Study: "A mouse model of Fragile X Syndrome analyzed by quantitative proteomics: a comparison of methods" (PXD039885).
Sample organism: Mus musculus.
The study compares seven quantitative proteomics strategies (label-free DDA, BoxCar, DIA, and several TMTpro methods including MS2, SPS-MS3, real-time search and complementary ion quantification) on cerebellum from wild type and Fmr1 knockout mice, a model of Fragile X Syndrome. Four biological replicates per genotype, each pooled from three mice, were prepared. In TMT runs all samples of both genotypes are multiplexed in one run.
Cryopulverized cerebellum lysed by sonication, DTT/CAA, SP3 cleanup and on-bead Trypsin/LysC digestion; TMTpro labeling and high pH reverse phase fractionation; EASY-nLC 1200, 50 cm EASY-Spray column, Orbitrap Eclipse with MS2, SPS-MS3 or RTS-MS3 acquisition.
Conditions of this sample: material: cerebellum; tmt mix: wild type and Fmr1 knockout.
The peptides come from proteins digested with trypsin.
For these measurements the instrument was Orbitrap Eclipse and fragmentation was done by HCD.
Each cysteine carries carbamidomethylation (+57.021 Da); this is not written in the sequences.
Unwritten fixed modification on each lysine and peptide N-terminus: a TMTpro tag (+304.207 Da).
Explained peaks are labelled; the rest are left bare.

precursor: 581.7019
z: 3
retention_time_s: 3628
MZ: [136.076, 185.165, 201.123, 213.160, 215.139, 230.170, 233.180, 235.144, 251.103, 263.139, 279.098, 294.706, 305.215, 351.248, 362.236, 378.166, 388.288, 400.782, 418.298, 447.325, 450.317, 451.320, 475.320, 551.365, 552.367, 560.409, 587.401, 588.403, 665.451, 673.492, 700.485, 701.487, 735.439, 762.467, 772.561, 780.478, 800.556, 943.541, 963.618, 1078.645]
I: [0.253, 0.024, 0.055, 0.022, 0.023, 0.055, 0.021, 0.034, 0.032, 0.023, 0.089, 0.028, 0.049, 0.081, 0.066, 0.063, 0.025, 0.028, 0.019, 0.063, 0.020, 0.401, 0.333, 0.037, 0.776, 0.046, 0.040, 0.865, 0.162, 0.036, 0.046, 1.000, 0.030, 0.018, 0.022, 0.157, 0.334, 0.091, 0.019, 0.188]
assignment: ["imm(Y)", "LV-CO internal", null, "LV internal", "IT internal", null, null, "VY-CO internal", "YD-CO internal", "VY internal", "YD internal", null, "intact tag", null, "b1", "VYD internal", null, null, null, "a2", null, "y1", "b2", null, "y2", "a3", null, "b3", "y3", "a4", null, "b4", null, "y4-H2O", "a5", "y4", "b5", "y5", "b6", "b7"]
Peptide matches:
1. GIILVYDITK, very strong
Modifications: only the fixed ones | Chemical formula: C70[13C]14H141N13[15N]4O21 | Calculated mass: 1742.0839 Da | Mass error: -0.0 ppm | Taxon: Mus musculus | Precursor neutral mass: 1742.084 Da | Residues the ladder does not order: none